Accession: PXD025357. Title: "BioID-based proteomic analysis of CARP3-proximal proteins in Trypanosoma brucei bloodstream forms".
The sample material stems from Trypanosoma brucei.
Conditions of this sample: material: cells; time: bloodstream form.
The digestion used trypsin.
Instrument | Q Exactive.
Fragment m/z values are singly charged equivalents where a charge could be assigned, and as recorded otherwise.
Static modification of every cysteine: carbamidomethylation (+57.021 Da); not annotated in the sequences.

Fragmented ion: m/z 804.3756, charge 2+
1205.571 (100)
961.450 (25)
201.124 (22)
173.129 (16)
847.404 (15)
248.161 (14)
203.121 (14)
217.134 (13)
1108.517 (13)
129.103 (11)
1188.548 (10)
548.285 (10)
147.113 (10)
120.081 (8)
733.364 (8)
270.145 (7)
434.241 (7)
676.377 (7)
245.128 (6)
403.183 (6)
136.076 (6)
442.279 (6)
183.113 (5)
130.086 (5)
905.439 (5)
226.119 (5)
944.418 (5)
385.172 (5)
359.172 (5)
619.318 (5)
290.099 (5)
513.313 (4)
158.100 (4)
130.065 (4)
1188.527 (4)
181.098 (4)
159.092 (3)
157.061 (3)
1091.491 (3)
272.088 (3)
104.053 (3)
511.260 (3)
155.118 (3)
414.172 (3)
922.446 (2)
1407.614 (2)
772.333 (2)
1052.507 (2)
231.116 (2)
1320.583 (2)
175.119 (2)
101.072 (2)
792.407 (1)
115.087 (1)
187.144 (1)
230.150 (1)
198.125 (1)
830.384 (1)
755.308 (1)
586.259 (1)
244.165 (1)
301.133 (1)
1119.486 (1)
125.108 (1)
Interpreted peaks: [(147.113, "y1 +K"), (248.161, "y2 +T"), (434.241, "y3 +W"), (548.285, "y4 +N"), (619.318, "y5 +A"), (733.364, "y6 +N"), (847.404, "y7 +N"), (961.450, "y8 +N"), (1108.517, "y9 +F"), (1205.571, "y10 +P"), (201.124, "b2 +LS"), (403.183, "b4 +SD"), (129.103, "y1-18"), (130.086, "y1-17"), (230.150, "y2-18"), (830.384, "y7-17"), (944.418, "y8-17"), (1091.491, "y9-17"), (1188.548, "y10-17"), (183.113, "b2-18"), (270.145, "b3-18"), (385.172, "b4-18"), (173.129, "a2"), (217.134, "int(PF-28)"), (245.128, "int(PF)"), (272.088, "int(SSD-18)"), (290.099, "int(SSD)"), (301.133, "int(NW)"), (359.172, "int(PFN)"), (414.172, "int(NNNA)"), (120.081, "imm. F"), (159.092, "imm. W")]
Sequences that fit:
1. LSSDPFNNNANWTK (99%)
PTMs: none; Molecular formula: C70H102N20O24; Monoisotopic mass: 1606.7376 Da; Cleavages seen: 11 of 13; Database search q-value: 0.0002; From protein: 60S ribosomal protein L28, putative (Tb11.02.4050, Q385E9); Species: Trypanosoma brucei; Observed mass: 1606.737 Da; Stretches of unproven order: L1-S2, S3-D4